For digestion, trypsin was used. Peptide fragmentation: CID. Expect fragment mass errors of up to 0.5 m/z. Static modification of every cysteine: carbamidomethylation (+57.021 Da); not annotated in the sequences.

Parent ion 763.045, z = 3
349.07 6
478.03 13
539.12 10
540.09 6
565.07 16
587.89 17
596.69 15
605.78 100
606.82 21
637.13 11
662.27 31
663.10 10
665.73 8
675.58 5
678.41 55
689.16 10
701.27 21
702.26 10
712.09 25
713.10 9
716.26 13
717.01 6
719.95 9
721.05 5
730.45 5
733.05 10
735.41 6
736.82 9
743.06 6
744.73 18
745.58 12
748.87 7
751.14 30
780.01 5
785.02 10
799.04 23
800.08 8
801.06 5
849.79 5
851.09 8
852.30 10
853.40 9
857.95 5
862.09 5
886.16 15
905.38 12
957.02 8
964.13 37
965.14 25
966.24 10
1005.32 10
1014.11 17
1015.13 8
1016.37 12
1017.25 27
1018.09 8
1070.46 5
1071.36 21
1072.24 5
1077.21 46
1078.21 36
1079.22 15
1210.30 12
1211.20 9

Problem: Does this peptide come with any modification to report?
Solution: No, none to report.

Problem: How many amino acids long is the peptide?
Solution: Length: 21 residues.

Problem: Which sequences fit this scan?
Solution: LAMQEFMILPVGASSFSEAMK, very strong

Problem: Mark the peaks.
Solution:
m/z 349.07: y3
m/z 478.03: y4
m/z 565.07: y5
m/z 587.89: b10++
m/z 596.69: y12-H2O++
m/z 605.78: y12++
m/z 637.13: b11++
m/z 662.27: y13++
m/z 665.73: b12++
m/z 701.27: b13++
m/z 712.09: y6
m/z 713.10: y6 M+1
m/z 719.95: b6
m/z 721.05: b6 M+1
m/z 744.73: b14++
m/z 799.04: y7
m/z 800.08: y7 M+1
m/z 851.09: b7
m/z 857.95: y16++
m/z 886.16: y8
m/z 905.38: b17++
m/z 964.13: b8
m/z 965.14: b8 M+1
m/z 1005.32: b19++
m/z 1014.11: y10
m/z 1015.13: y10 M+1
m/z 1077.21: b9
m/z 1078.21: b9 M+1
m/z 1210.30: y12
m/z 1211.20: y12 M+1

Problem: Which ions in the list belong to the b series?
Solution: b6, b7, b8, b9, b10, b11, b12, b13, b14, b17 and b19.

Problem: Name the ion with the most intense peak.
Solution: It is y12++ at m/z 605.78: the last 12 residues (PVGASSFSEAMK), charge 2+.